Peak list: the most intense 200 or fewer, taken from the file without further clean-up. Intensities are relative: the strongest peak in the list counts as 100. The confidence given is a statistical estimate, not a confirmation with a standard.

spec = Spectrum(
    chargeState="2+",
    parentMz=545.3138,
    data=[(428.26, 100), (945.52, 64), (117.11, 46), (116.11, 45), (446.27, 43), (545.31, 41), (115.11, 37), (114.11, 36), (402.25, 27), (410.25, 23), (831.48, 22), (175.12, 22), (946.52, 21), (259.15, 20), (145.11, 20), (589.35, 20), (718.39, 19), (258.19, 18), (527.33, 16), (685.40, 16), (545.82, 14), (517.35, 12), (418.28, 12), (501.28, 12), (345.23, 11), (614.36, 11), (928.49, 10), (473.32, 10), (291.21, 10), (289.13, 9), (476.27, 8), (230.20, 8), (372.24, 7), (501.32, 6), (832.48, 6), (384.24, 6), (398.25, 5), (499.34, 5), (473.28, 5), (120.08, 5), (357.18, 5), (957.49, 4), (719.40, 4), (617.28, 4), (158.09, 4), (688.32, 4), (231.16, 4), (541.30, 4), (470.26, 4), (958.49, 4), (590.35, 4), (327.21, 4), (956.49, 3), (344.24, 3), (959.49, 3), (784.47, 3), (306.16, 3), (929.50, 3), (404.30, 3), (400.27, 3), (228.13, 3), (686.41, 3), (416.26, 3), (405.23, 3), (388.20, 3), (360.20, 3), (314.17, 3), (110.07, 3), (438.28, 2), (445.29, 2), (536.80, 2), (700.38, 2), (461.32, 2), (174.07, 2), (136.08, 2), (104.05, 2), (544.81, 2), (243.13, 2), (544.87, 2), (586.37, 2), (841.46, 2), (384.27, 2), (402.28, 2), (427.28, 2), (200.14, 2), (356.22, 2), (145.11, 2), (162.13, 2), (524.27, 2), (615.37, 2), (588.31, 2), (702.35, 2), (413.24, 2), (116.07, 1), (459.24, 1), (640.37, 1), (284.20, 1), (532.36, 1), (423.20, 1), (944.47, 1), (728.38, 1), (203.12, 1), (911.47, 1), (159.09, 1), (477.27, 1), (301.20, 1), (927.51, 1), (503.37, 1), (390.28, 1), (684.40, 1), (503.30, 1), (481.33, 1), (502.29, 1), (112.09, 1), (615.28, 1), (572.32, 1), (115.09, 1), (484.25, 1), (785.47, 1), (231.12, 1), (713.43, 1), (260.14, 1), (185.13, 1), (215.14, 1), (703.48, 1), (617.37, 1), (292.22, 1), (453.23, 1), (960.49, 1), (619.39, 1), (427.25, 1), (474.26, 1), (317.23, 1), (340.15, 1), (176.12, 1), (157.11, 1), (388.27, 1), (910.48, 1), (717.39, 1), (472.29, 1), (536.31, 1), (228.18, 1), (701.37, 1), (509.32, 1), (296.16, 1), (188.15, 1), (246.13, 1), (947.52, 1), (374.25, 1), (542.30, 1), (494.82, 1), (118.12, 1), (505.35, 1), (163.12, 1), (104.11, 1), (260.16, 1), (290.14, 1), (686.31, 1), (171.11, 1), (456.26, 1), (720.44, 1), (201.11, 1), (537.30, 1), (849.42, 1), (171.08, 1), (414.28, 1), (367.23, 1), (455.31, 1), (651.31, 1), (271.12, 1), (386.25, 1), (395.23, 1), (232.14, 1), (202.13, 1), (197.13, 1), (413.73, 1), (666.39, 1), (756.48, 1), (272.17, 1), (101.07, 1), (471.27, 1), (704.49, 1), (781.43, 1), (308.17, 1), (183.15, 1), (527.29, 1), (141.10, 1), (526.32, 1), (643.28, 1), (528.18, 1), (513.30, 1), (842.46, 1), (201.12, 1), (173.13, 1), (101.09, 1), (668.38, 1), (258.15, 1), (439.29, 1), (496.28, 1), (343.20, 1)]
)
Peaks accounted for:
y1	175.12
y2	306.16
y3	405.23
y4	476.27
y5	589.35
y6	718.39
y7	831.48
b1	259.15
b2	372.24
b3	501.28
b4	614.36
b5	685.40
b6	784.47
y1-H2O	157.11
y1-NH3	158.09
y2-NH3	289.13
y3-NH3	388.20
y4-NH3	459.24
y5-NH3	572.32
y6-H2O	700.38
y6-NH3	701.37
b3-NH3	484.25
b5-NH3	668.38
a1	231.16
a2	344.24
a3	473.28
a4	586.37
a6	756.48
p-H2O++	536.31
p-NH3++	536.80
p++	545.31
internal LAV	284.20
internal ELA-H2O	296.16
internal ELA	314.17
internal IEL	356.22
internal ELAV	413.24
internal IELA	427.25
imm M	104.05
imm R-NH3	112.09
intact tag	145.11
reporter	114.11
reporter	115.11
reporter	116.11
reporter	117.11
reporter iso1	118.12
y1 iso1	176.12
b1 iso1	260.16
y2-NH3 iso1	290.14
y4 iso1	477.27
b3 iso1	502.29
p-NH3++ iso1	537.30
p++ iso1	545.82
y5 iso1	590.35
b4 iso1	615.37
b5 iso1	686.41
y6 iso1	719.40
b6 iso1	785.47
y7 iso1	832.48
ID: (itraq4)-NIELAVMR, almost certain, 99%
Modified residues: an iTRAQ 4-plex tag on the N-terminus | Molecular formula: C44[13C]3H84N13[15N]O13S | Calculated mass: 1088.6134 Da | Error: -0.3 ppm | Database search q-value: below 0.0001 | From protein: Proteasome subunit alpha type-7 (Psma7, Q9Z2U0) | Species: Mus musculus | Neutral mass: 1088.613 Da

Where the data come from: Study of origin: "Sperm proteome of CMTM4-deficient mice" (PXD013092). Taxonomy: Mus musculus. Sample conditions: material: sperm; itraq mix: Cmtm4 knockout and wild type. Protein cleavage by trypsin. Spectra were acquired on Q Exactive.